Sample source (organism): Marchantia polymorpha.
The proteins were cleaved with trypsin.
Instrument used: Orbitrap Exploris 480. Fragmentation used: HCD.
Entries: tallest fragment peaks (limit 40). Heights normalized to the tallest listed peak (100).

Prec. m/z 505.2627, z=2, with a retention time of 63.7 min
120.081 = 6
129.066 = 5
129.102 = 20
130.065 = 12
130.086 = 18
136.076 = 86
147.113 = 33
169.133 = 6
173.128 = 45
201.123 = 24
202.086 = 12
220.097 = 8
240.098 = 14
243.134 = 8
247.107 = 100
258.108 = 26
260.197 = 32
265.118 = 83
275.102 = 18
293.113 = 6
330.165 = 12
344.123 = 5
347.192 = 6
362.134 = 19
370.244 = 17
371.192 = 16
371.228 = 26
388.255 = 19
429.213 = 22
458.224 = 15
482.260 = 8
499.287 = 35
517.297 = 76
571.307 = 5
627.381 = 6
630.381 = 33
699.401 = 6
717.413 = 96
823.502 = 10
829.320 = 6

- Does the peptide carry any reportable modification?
  No, none to report.

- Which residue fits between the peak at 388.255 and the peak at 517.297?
  The gap equals 129.042 and corresponds to glutamate (E), which has a residue mass of 129.043.

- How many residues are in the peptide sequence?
  The peptide has 8 residues.

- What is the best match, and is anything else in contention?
    EYSLEQLK [confident, 99%]

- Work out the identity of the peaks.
  129.10: y1-H2O
130.09: y1-NH3
136.08: Imm-Y
147.11: y1
173.13: internal SL-CO
201.12: internal SL
240.10: internal EQ-H2O
243.13: internal LE
258.11: internal EQ
260.20: y2
265.12: a2
275.10: b2-H2O
293.11: b2
330.17: internal SLE
362.13: b3-H2O
370.24: y3-H2O
371.19: internal LEQ
371.23: y3-NH3
388.26: y3
458.22: internal SLEQ
499.29: y4-H2O
517.30: y4
630.38: y5
699.40: y6-H2O
717.41: y6

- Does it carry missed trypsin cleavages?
  Zero.

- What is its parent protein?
  non-specific serine/threonine protein kinase (AXG93_723s1140, A0A176VD17), residues 42 to 49.

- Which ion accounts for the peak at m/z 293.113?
  The peak at m/z 293.113 is the ion b2, which here means the first 2 residues (EY), charge 1+.

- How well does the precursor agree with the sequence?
  Since the calculated m/z is 505.2637, the error works out to -1.9 ppm.